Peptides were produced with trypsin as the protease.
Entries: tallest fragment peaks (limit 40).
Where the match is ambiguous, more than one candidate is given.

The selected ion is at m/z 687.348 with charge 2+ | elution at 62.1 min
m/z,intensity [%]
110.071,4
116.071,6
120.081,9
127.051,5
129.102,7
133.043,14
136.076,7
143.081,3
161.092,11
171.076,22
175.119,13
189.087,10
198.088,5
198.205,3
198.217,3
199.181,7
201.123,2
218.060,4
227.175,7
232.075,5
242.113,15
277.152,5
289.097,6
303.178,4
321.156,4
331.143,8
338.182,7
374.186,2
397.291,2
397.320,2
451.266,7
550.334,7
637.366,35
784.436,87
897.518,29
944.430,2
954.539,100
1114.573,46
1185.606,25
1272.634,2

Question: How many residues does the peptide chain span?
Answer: Its length is 12 residues.

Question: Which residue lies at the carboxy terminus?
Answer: Residue: arginine (R).

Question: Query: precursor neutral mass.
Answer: Computed: 1372.681 Da. Method: (m/z − 1.00728) × 2.

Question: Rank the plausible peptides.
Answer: TSAC[+57.0215]GLFSVIYR
Reliability: 99%

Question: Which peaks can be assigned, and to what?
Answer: 120.081: imm(F) | 133.043: imm(C(cam)) | 136.076: imm(Y) | 161.092: a2 | 171.076: b2-H2O | 175.119: y1 | 189.087: b2 | 218.060: internal C[+57.0215]G | 232.075: internal AC[+57.0215] | 242.113: b3-H2O | 289.097: internal AC[+57.0215]G | 321.156: y2-NH3 | 331.143: internal C[+57.0215]GL | 338.182: y2 | 451.266: y3 | 550.334: y4 | 637.366: y5 | 784.436: y6 | 897.518: y7 | 954.539: y8 | 1114.573: y9 | 1185.606: y10 | 1272.634: y11

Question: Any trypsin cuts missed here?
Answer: None were missed.

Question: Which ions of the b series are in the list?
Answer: b2.